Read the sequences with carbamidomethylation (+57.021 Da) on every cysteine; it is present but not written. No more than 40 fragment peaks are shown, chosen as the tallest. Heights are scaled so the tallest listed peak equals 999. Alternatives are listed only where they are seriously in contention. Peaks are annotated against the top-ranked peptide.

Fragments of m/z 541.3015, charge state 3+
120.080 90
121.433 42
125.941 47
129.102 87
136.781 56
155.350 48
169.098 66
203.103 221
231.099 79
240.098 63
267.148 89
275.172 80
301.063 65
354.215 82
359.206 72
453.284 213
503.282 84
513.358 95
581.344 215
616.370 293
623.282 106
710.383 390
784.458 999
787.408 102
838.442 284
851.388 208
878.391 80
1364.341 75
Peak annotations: y2 275.172, y4 503.282, y5 616.370, y7 784.458, b3 354.215, b4 453.284, b5 581.344, b6 710.383, b7 838.442, y1-H2O 129.102, b3-NH3++ 169.098
Peptide call: KPQVQEQPAIEVQK [firm, 99%]
Modifications: none
Organism: Trichoplusia ni
Measured neutral mass: 1620.883 Da
Order taken from the database: K1-Q3, P8-A9, E11-V12, Q13-K14

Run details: Species listed for the study: Spodoptera frugiperda and Trichoplusia ni. Recorded for this sample: strain: High Five; material: cells; extract: tryptic peptides, high pH reversed-phase prefractionated; method: MaxQuant Andromeda peak list, HCD FTMS. The proteins had been digested by trypsin. Fragment peaks have been charge-reduced to 1+ wherever their charge could be determined.